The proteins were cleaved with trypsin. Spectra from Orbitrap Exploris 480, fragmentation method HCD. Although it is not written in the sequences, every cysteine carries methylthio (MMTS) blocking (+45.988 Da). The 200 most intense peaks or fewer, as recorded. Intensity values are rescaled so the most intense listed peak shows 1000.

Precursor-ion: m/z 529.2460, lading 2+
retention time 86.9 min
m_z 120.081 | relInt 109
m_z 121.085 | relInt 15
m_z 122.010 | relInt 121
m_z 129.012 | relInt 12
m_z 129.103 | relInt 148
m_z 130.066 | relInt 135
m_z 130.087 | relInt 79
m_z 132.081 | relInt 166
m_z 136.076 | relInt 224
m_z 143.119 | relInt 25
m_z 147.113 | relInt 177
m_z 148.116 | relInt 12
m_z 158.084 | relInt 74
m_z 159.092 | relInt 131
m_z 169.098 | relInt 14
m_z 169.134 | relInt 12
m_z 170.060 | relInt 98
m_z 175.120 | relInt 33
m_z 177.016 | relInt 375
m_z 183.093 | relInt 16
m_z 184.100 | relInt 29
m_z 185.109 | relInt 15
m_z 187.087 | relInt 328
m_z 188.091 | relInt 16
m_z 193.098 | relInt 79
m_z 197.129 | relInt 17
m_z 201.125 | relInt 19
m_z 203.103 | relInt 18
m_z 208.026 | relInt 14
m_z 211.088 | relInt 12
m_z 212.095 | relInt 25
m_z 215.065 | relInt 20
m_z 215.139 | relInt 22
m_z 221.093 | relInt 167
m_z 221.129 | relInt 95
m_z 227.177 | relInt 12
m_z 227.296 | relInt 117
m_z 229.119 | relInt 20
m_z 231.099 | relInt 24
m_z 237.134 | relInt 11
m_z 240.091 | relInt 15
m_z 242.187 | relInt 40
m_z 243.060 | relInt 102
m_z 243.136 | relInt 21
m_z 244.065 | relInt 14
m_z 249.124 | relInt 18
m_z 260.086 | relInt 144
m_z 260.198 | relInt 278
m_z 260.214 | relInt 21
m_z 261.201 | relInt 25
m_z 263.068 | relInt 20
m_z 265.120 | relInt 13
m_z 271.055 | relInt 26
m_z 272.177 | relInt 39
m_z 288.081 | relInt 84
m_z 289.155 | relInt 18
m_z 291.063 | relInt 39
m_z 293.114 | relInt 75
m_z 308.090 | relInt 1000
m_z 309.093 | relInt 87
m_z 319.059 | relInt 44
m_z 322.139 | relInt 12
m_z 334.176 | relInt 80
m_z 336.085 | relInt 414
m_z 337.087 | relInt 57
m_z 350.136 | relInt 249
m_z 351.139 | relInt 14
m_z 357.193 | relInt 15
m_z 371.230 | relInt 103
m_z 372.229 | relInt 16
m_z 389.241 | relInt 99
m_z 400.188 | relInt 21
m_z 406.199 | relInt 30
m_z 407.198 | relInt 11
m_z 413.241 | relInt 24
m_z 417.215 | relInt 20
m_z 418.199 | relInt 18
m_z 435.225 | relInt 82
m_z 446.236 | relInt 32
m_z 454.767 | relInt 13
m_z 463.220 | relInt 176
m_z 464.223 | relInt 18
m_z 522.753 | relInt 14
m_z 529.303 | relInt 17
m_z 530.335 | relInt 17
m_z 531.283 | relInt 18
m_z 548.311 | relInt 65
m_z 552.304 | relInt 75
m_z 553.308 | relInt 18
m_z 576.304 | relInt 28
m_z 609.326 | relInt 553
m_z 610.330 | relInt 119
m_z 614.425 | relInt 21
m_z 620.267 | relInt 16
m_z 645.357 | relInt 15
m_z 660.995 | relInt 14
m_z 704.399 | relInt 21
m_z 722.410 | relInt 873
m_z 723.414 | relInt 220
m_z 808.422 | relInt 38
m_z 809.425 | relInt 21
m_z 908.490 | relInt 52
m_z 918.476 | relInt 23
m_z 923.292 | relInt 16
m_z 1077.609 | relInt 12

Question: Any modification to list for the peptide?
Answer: The answer is no.

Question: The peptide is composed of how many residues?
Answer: Length: 8 residues.

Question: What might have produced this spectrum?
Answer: CWLGYELK (99%)

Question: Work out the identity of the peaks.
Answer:
a1+: 122.01
y1-H2O+: 129.10
y1-NH3+: 130.09
immonium Y: 136.08
y1+: 147.11
y1+ 13C: 148.12
immonium W: 159.09
int(GY-CO): 193.10
int(EL-CO): 215.14
int(GY): 221.09
y2-H2O+: 242.19
int(EL): 243.14
y2+: 260.20
y2+ 13C: 261.20
int(YE-CO): 265.12
int(YE): 293.11
a2+: 308.09
a2+ 13C: 309.09
int(LGY): 334.18
b2+: 336.09
b2+ 13C: 337.09
int(GYE): 350.14
int(GYE) 13C: 351.14
int(WLG): 357.19
y3-H2O+: 371.23
y3+: 389.24
int(YEL): 406.20
y7-NH3++: 446.24
int(LGYE): 463.22
int(LGYE) 13C: 464.22
y4+: 552.30
y4+ 13C: 553.31
y5+: 609.33
y5+ 13C: 610.33
y6-H2O+: 704.40
y6+: 722.41
y6+ 13C: 723.41
y7+: 908.49